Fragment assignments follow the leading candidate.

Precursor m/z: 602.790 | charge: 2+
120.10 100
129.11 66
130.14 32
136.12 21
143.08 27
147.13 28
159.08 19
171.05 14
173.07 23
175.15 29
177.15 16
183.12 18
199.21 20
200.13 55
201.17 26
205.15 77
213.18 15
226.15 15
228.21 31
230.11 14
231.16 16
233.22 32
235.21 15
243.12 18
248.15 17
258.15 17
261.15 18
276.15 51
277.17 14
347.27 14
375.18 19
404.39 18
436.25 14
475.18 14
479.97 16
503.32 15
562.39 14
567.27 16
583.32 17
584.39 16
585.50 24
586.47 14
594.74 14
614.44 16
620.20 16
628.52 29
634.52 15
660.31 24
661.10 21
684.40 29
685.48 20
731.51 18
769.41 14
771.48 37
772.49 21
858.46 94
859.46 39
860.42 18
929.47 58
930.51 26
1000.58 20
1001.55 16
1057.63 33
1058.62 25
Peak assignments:
y1 +R 175.15
y3 +FN 436.25
y4 +F 583.32
y5 +T 684.40
y6 +S 771.48
y7 +S 858.46
y8 +A 929.47
y9 +A 1000.58
y10 +G 1057.63
b2 +FG 205.15
b3 +A 276.15
b4 +A 347.27
b8 769.41
b3-H2O 258.15
b6-H2O 503.32
a2 177.15
a3 248.15
y6 iso1 772.49
y7 iso1 859.46
y8 iso1 930.51
y9 iso1 1001.55
y10 iso1 1058.62
Peptide call: FGAASSTFFNR (prob. 0.99)
Mods: none
Chemical formula: C55H77N15O16
Calculated monoisotopic mass: 1203.5673 Da
Matched intensity: 41%
Measured neutral mass: 1203.565 Da
Order not shown by the fragments: F9-N10

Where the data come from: Species: Exaiptasia diaphana. Conditions of this sample: material: host tissue fraction (symbionts removed). For digestion, trypsin was used. Instrument used: Orbitrap Fusion Lumos. Fragmentation used: HCD. Expect fragment mass errors of up to 0.5 m/z.